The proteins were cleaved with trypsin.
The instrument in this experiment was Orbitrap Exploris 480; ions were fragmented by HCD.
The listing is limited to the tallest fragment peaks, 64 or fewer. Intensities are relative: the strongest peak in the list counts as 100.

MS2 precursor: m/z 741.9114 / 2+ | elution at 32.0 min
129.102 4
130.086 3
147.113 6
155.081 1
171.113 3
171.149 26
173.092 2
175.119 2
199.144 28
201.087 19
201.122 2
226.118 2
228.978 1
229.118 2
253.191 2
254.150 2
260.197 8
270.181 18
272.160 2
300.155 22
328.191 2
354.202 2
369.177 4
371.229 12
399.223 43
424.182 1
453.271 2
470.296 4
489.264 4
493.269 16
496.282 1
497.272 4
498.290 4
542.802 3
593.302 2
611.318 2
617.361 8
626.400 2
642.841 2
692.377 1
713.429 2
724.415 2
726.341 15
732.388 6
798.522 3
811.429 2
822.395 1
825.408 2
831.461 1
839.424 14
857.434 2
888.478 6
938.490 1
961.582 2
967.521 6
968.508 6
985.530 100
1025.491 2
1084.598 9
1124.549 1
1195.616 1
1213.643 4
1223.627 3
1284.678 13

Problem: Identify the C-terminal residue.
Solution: Lysine (K)

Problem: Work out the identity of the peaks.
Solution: 147.113: y1 | 260.197: y2 | 489.264: y4 | 617.361: y5 | 732.388: y6 | 831.461: y7 | 888.478: y8 | 985.530: y9 | 493.269: y9^2+ | 1084.598: y10 | 542.802: y10^2+ | 1213.643: y11 | 1284.678: y12 | 642.841: y12^2+ | 692.377: y13^2+ | 199.144: b2 | 270.181: b3 | 399.223: b4 | 498.290: b5 | 1223.627: b12 | 129.102: y1-H2O | 130.086: y1-NH3 | 967.521: y9-H2O | 968.508: y9-NH3 | 171.149: a2 | 371.229: a4 | 470.296: a5 | 155.081: PG internal | 171.113: VA internal | 173.092: AE-CO internal | 201.087: AE internal | 201.122: EV-CO internal | 229.118: EV internal | 254.150: VPG internal | 300.155: VAE internal | 369.177: PGVD internal | 497.272: PGVDK internal | 611.318: PGVDKN internal

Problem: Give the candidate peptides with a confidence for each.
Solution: VVAEVPGVDKNDIK (99%)

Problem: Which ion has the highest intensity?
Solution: What appears at m/z 985.530 is y9, namely the last 9 residues (PGVDKNDIK), charge 1+.

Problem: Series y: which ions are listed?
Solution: y1, y2, y4, y5, y6, y7, y8, y9, y10, y11, y12 and y13.